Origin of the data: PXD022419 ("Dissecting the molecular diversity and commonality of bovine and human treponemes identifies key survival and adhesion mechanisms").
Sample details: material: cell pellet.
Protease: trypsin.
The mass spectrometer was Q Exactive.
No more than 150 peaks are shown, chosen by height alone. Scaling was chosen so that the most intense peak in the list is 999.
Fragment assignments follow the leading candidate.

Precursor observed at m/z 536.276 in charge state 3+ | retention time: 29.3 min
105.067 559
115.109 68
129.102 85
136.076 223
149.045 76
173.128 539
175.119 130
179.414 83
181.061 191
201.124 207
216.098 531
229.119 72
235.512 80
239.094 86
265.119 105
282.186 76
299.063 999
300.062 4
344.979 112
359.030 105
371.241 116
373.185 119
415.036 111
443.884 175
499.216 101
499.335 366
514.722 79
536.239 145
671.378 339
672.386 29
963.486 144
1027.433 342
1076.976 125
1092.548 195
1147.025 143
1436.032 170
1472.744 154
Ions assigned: 136.076: Y immonium; 175.119: y(1); 216.098: b(2); 371.241: y(3); 499.335: y(4); 671.378: y(6); 672.386: y(6) M+1; 963.486: y(8); 1092.548: y(9)
Top candidate: SQVTVEYEGDKPVR
Estimated probability: 0.99
Modifications: none | Matched intensity: 29% | Cleavages seen: 7 of 13 | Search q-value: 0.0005 | Source protein: S-adenosylmethionine synthase (metK, A0AA87NRU6) | Precursor neutral mass: 1605.806 Da | Residues the ladder does not order: S1-Q2, V3-V5, Y7-E8, G9-D10, P12-V13